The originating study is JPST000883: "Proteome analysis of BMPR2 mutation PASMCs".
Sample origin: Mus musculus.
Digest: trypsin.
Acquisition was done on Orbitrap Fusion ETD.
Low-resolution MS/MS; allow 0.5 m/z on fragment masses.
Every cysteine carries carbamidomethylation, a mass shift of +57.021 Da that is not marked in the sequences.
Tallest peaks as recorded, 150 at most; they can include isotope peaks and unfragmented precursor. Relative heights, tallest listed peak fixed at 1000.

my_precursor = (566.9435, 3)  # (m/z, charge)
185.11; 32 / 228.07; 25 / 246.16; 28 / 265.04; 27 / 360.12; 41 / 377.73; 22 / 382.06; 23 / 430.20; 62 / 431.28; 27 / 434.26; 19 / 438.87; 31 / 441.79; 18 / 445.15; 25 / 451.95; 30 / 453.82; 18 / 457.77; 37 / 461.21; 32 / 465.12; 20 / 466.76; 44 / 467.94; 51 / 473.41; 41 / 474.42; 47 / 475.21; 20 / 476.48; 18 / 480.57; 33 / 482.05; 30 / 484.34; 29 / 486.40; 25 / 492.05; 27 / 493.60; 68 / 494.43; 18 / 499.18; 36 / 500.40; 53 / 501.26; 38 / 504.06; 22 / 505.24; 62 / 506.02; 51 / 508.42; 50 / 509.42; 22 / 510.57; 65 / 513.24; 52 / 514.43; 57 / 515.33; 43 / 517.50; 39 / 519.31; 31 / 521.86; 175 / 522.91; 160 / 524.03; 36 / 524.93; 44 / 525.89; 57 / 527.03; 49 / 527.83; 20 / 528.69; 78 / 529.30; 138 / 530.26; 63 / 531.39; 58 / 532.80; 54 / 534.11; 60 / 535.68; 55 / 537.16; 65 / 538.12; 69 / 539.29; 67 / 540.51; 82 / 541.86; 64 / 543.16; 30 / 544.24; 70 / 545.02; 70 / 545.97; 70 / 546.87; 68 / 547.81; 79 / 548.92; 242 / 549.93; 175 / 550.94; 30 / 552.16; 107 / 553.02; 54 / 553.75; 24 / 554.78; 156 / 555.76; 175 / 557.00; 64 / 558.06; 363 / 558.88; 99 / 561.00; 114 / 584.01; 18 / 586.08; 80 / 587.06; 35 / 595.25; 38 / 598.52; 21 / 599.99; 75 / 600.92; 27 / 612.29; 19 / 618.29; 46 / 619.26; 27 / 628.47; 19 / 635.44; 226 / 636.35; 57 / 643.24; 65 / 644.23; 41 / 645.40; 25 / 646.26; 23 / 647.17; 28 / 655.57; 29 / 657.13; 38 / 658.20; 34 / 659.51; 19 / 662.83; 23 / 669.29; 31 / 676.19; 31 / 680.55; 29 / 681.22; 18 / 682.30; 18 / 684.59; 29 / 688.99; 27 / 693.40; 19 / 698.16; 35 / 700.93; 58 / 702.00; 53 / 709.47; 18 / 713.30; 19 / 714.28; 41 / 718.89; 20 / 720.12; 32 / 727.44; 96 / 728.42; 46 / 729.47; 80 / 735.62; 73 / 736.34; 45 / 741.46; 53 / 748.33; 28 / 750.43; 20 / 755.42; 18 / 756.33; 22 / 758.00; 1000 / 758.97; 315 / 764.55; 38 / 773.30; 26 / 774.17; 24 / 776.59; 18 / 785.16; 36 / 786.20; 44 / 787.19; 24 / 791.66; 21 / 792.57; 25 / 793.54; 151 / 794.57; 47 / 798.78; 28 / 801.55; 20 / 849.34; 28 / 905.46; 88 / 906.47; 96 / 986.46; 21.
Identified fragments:
  246.16 y2 +AR
  529.30 y5 +PAD
  521.86 y11++
  635.44 y13++ +AR
  758.00 y16++ +GGM
  793.54 y17++ +A
  185.11 b2 +LA
  430.20 b5 +GGM
  727.44 b16++
  586.08 b13++ or y6
  561.00 p-H2O+++
  530.26 y5 M+1
Best candidate: LAGGMARPCAAGGPADAR (firm, 99%)
Formula: C68H115N25O22S2; Calculated monoisotopic mass: 1697.8090 Da; Precursor error: -0.2 ppm; Share of listed intensity explained: 24%; Taxon: Mus musculus; Measured neutral mass: 1697.809 Da; Residues the ladder does not order: G3-M5, A6-R7, P8-G13, P14-D16, A17-R18